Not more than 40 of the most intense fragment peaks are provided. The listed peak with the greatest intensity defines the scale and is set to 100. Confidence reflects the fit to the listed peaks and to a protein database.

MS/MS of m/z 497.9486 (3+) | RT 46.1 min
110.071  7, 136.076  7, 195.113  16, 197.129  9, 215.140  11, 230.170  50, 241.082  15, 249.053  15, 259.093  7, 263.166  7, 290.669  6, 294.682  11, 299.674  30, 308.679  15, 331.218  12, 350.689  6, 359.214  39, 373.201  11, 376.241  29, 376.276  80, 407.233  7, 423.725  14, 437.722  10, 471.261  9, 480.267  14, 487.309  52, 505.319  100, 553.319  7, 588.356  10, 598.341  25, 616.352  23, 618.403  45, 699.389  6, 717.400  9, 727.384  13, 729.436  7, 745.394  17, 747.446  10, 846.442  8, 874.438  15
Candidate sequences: {"EK(+229.16)EEELEK(+229.16)": "very strong, 99%"}
Molecular formula: C59[13C]8H112N12[15N]2O23
Share of listed intensity explained: 70%
From protein: Proteasome subunit alpha type-7-1 (Prosalpha4, P22769)
Protein positions: 237-244
Protein's organism: Drosophila melanogaster
Order not fixed by the main ion series: E1-K2
Peak identities:
110.071  7 n/a, 136.076  7 n/a, 195.113  16 n/a, 197.129  9 n/a, 215.140  11 n/a, 230.170  50 intact tag, 241.082  15 internal-EE-H2O, 249.053  15 n/a, 259.093  7 internal-EE, 263.166  7 n/a, 290.669  6 n/a, 294.682  11 n/a, 299.674  30 b3-H2O 2+, 308.679  15 b3 2+, 331.218  12 n/a, 350.689  6 n/a, 359.214  39 n/a, 373.201  11 b4 2+, 376.241  29 n/a, 376.276  80 y1, 407.233  7 n/a, 423.725  14 n/a, 437.722  10 b5 2+, 471.261  9 n/a, 480.267  14 n/a, 487.309  52 b2, 505.319  100 y2, 553.319  7 n/a, 588.356  10 a3, 598.341  25 b3-H2O, 616.352  23 b3, 618.403  45 y3, 699.389  6 n/a, 717.400  9 a4, 727.384  13 b4-H2O, 729.436  7 y4-H2O, 745.394  17 b4, 747.446  10 y4, 846.442  8 a5, 874.438  15 b5

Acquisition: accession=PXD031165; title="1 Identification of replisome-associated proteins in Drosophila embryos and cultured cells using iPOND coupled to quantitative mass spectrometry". Species of origin: Drosophila melanogaster. EdU pulse (about 10 min) or thymidine chase (30 min), formaldehyde fixation, click biotinylation, streptavidin capture; trypsin digestion, TMT10plex labelling, MudPIT LC-MS/MS on Exploris 480 (embryos) or Q Exactive HF (S2 cells), Proteome Discoverer search results. The sample: extract: iPOND streptavidin pull-down of EdU-labelled nascent chromatin; multiplexed conditions: EdU pulse and thymidine chase replicates. Enzyme: trypsin. MS/MS fragmentation: HCD.